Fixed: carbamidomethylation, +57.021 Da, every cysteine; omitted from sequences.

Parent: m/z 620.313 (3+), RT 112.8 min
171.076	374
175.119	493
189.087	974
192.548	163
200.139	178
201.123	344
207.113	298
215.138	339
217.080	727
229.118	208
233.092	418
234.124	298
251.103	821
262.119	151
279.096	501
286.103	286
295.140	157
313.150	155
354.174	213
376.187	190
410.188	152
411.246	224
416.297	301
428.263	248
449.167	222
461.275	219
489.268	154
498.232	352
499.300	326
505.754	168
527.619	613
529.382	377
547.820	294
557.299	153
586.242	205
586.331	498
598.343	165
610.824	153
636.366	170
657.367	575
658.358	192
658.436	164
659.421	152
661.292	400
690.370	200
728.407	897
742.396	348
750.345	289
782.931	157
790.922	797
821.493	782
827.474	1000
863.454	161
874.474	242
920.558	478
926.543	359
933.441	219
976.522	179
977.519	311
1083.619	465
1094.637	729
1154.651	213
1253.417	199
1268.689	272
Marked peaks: 251.10 = a2 | 790.92 = y13²⁺ | 821.49 = y6 | 527.62 = y13³⁺ | 279.10 = b2 | 175.12 = y1 | 920.56 = y7 | 1083.62 = y8 | 661.29 = internal-PSQNAY | 529.38 = y4 | 498.23 = internal-PSQNA | 742.40 = y12²⁺ | 416.30 = y3 | 1268.69 = y10 | 411.25 = y6²⁺ | 1154.65 = y9 | 690.37 = y11-NH3²⁺ | 200.14 = y3-NH3²⁺ | 658.44 = y5 | 295.14 = internal-PSQ-H2O | 313.15 = internal-PSQ
Peptide candidates: {"YDPSQNAYVYEIIKR": "99%"}
Modified residues: none
Elemental formula: C85H127N21O26
Backbone bonds with an ion: 11 of 14
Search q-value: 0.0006
Protein: Uroporphyrinogen decarboxylase (hemE, O66667)
Residues: 109-123
Species: Aquifex aeolicus

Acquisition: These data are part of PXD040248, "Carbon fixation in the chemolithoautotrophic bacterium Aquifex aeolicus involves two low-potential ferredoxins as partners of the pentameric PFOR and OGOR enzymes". The sample analysed here came from Aquifex aeolicus. Shotgun proteomic profiling of the chemolithoautotrophic hyperthermophile Aquifex aeolicus grown on hydrogen, thiosulfate and CO2, to check which carbon fixation enzymes (reverse TCA cycle, putative Wood-Ljungdahl-like pathway) are produced. These two runs are duplicate total-protein extracts prepared with the S-Trap method; there is no experimental contrast. Conditions of this sample: strain: VF5; material: cells; medium: SME mineral medium with H2/CO2 and thiosulfate; time: late exponential phase; extract: soluble fraction. Protease used: trypsin. Measured on Q Exactive (HCD).